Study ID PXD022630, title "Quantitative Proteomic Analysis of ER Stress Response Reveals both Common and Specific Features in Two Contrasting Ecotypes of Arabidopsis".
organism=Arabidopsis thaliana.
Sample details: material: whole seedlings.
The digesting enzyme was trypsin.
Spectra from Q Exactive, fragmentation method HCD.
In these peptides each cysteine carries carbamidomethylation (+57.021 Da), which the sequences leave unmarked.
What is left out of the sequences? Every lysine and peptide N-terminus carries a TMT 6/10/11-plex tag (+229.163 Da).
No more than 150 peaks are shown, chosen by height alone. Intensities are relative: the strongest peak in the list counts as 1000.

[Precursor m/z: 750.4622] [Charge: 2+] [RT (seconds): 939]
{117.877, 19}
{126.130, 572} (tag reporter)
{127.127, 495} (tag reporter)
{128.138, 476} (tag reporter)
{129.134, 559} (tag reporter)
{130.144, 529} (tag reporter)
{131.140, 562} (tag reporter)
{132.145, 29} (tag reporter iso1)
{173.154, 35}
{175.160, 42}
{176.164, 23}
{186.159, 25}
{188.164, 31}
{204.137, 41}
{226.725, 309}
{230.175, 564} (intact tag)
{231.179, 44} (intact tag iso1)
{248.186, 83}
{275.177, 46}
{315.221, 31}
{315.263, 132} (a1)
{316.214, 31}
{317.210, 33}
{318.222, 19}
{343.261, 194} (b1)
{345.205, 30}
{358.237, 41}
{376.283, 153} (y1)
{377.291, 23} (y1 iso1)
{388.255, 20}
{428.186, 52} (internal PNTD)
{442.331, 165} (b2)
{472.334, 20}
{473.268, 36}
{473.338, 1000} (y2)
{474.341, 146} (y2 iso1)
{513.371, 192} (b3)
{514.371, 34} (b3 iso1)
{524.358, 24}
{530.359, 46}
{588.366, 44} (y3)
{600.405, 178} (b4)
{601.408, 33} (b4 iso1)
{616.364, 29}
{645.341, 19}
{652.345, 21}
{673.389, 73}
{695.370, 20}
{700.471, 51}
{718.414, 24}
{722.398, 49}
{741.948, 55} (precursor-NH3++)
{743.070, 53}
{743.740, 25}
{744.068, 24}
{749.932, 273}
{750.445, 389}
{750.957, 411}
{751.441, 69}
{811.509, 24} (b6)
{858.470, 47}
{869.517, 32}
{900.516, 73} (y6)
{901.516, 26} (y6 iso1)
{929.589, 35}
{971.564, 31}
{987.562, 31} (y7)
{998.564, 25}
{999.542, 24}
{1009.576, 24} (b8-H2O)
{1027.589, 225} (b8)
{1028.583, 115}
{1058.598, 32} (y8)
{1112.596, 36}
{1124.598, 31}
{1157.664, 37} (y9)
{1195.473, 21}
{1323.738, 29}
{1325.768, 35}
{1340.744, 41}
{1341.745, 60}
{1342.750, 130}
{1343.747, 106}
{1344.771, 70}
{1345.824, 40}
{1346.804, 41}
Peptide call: IVASPNTDPK (0.99)
PTMs: only the fixed ones
Elemental formula: C61[13C]8H116N14[15N]2O20
Calculated mass: 1498.8761 Da
Precursor error: +22.5 ppm
Bonds covered: 8 of 9
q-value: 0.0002
Precursor neutral mass: 1498.910 Da
Order taken from the database: P5-N6
Likely co-fragmented peptide: DAGVTQGLGPK/2 at m/z 750.96, with 473.27 is b3, 530.36 is y3, 673.39 is b5, 700.47 is y5, 858.47 is b7, 929.59 is y7, 971.56 is b8, 1028.58 is b9